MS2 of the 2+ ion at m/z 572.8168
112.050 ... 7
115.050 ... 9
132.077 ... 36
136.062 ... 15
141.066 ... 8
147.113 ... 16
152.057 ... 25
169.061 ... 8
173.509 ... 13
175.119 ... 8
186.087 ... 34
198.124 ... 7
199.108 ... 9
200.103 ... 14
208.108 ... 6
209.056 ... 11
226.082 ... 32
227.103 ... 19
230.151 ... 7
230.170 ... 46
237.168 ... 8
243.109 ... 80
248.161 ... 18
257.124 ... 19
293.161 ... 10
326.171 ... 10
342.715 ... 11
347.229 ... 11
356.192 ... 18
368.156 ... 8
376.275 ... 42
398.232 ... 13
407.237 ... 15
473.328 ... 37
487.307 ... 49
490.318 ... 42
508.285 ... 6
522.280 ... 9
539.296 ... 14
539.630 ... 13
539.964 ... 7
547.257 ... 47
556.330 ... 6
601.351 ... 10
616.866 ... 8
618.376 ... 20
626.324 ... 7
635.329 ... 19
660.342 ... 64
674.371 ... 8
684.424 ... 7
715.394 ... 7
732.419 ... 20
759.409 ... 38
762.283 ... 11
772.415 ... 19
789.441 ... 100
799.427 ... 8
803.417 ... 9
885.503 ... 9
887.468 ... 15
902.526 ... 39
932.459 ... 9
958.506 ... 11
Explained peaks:
y1 +K(tmt) 376.275
y2 +N 490.318
y3 +Q 618.376
y4 +N 732.419
y5 +G 789.441
y6 +I 902.526
b2 +NQ 243.109
b3 +I 356.192
y3-NH3 601.351
y4-NH3 715.394
y5-NH3 772.415
y6-NH3 885.503
b2-NH3 226.082
whole tag 230.170
Proposed sequence: NQIGNQNK(tmt), probability 0.99
Mods: a TMT 6/10/11-plex tag on K8; Monoisotopic mass: 1143.6199 Da; Precursor mass error: -0.8 ppm; Bond coverage: 6 of 7; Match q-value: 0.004; Species: Homo sapiens; Measured neutral mass: 1143.619 Da; Order not fixed by the main ion series: N1-Q2

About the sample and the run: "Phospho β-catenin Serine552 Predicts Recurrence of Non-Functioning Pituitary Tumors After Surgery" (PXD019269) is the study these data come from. Material from Homo sapiens was analysed. Proteolysis: trypsin. The instrument in this experiment was LTQ Orbitrap; ions were fragmented by HCD.